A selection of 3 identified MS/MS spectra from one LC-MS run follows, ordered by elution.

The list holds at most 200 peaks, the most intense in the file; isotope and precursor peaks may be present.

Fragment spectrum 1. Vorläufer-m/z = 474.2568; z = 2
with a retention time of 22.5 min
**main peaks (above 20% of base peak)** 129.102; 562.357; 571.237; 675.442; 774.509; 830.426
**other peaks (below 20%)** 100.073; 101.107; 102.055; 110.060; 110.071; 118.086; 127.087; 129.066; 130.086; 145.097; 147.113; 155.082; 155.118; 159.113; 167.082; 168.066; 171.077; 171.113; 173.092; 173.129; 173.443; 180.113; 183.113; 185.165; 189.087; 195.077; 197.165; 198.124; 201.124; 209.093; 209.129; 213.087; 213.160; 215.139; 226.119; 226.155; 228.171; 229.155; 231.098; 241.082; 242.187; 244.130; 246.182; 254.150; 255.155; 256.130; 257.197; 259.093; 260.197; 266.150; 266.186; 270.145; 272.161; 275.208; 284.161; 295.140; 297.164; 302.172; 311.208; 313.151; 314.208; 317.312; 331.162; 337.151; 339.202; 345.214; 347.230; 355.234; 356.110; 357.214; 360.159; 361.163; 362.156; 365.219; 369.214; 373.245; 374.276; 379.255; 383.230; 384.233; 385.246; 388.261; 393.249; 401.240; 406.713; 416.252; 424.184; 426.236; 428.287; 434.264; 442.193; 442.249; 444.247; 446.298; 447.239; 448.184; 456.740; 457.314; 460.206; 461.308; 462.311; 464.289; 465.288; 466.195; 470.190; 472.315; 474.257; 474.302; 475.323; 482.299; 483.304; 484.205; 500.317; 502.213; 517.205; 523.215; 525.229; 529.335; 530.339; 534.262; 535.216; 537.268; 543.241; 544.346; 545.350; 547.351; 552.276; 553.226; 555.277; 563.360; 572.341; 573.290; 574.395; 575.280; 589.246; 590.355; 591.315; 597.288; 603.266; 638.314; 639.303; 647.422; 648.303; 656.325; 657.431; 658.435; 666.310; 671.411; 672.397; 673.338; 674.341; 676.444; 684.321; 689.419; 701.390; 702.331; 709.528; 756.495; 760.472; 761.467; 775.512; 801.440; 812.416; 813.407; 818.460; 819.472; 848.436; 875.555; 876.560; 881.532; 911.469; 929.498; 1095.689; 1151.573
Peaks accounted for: 118.086 is y1 | 246.182 is y2 | 446.298 is y4 | 574.395 is y5 | 689.419 is y6 | 345.214 is y6++ | 818.460 is y7 | 259.093 is b2 | 502.213 is b4 | 589.246 is b5 | 702.331 is b6 | 830.426 is b7 | 228.171 is y2-H2O | 229.155 is y2-NH3 | 428.287 is y4-H2O | 215.139 is y4-NH3++ | 671.411 is y6-H2O | 672.397 is y6-NH3 | 801.440 is y7-NH3 | 241.082 is b2-H2O | 356.110 is b3-H2O | 484.205 is b4-H2O | 571.237 is b5-H2O | 684.321 is b6-H2O | 812.416 is b7-H2O | 813.407 is b7-NH3 | 406.713 is b7-H2O++ | 102.055 is a1 | 231.098 is a2 | 674.341 is a6 | 474.257 is parent++ | 101.107 is imm K
Potential peptides:
- EEDKSLKV - near certain
Probable co-eluting peptide: ATVLTSVKK, charge 2, m/z 473.80; its peaks: 147.113 is y1 | 173.092 is b2 | 272.161 is b3 | 275.208 is y2 | 374.276 is y3 | 385.246 is b4 | 461.308 is y4 | 562.357 is y5 | 675.442 is y6 | 774.509 is y7 | 875.555 is y8

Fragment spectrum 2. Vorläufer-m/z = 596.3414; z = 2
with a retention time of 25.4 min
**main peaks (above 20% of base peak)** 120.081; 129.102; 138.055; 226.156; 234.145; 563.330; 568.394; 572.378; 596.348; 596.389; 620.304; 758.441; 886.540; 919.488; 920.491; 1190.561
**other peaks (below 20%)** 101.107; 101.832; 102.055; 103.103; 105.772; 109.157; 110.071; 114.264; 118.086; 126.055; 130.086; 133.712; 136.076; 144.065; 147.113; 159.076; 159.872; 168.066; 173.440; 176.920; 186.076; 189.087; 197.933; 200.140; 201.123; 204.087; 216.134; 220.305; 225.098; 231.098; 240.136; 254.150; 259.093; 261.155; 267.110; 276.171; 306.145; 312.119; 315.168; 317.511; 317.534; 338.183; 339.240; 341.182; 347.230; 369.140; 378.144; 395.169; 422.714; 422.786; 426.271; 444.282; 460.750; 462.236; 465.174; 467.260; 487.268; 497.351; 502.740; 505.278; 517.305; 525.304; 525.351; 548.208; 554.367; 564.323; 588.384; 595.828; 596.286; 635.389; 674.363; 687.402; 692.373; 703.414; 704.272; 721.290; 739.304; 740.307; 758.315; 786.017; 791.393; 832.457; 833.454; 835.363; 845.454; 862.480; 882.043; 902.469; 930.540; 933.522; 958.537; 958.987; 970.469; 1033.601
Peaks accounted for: 147.113 is y1 | 234.145 is y2 | 347.230 is y3 | 572.378 is y5 | 687.402 is y6 | 758.441 is y7 | 886.540 is y8 | 1033.601 is y9 | 517.305 is y9++ | 159.076 is b2 | 306.145 is b3 | 505.278 is b5 | 620.304 is b6 | 845.454 is b8 | 958.537 is b9 | 129.102 is y1-H2O | 130.086 is y1-NH3 | 216.134 is y2-H2O | 554.367 is y5-H2O | 487.268 is b5-H2O | 930.540 is a9 | 315.168 is int KAD | 339.240 is int PKI | 341.182 is int DPK | 426.271 is int PKIS | 462.236 is int FKAD | 101.107 is imm K | 120.081 is imm F
Potential peptides:
- SAFKADPKISK - near certain

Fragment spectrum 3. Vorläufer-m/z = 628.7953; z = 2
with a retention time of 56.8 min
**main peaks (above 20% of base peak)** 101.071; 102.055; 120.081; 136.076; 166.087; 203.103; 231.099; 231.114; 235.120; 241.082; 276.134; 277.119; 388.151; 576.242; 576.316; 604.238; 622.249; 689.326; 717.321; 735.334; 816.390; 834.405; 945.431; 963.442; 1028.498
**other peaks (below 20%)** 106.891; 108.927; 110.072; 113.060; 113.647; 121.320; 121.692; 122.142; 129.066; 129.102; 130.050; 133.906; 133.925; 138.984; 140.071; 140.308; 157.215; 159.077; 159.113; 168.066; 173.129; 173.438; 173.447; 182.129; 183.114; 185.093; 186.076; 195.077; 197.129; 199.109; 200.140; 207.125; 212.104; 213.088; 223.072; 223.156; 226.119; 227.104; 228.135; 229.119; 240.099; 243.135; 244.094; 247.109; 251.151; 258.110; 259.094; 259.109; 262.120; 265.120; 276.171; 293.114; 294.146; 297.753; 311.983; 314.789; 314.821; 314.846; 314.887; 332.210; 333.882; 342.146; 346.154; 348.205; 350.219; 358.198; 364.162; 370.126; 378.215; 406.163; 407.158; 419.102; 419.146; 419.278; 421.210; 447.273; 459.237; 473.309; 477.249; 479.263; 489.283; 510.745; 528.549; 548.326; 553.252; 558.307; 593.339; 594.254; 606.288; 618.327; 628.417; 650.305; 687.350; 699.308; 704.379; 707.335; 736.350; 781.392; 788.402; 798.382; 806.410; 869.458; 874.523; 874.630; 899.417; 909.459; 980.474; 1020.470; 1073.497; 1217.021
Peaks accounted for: 166.087 is y1 | 294.146 is y2 | 869.458 is y7 | 259.094 is b2 | 622.249 is b5 | 735.334 is b6 | 834.405 is b7 | 963.442 is b8 | 276.134 is y2-H2O | 277.119 is y2-NH3 | 406.163 is y3-NH3 | 241.082 is b2-H2O | 370.126 is b3-H2O | 604.238 is b5-H2O | 717.321 is b6-H2O | 816.390 is b7-H2O | 945.431 is b8-H2O | 1073.497 is b9-H2O | 102.055 is a1 | 231.099 is a2 | 594.254 is a5 | 707.335 is a6 | 806.410 is a7 | 199.109 is int EP-CO | 207.125 is int PH-CO | 223.156 is int HL-CO | 227.104 is int EP | 229.119 is int VE | 235.120 is int PH | 240.099 is int EQ-H2O | 251.151 is int HL | 258.110 is int EQ | 346.154 is int EPH-H2O | 348.205 is int PHL | 350.219 is int HLV | 364.162 is int EPH | 447.273 is int PHLV | 477.249 is int EPHL | 479.263 is int HLVE | 576.316 is int PHLVE | 704.379 is int PHLVEQ | 101.071 is imm Q | 110.072 is imm H | 120.081 is imm F
Potential peptides:
- EEEPHLVEQF - near certain

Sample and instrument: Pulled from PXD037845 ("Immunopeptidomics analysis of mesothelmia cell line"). Source species: Homo sapiens. Protease: none. What were the spectra measured on? Orbitrap Fusion.